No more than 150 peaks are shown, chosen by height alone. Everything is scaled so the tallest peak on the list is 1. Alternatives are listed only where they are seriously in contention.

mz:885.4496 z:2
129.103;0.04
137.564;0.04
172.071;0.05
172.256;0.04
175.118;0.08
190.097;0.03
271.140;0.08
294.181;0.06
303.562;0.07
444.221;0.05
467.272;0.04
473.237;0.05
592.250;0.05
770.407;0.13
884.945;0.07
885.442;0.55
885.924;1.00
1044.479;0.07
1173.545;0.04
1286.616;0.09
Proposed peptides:
1) KAANVLEGAC[+71.0371]GLQPGDR - 0.90
PTMs: propionamide on C10; Error: -2.5 ppm; Source protein: medium-chain acyl-CoA ligase (ACSM5, E1BHV3); Species: Bos taurus
Assignments: 175.118 y1; 444.221 y4; 1044.479 y10; 1173.545 y11; 1286.616 y12

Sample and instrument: The sample derives from Bos taurus. The sample: strain: German Holstein; material: kidney cortex and medulla; medium: total mixed ration, 15% crude protein. Digestion enzyme: trypsin. Data were collected on Q Exactive HF.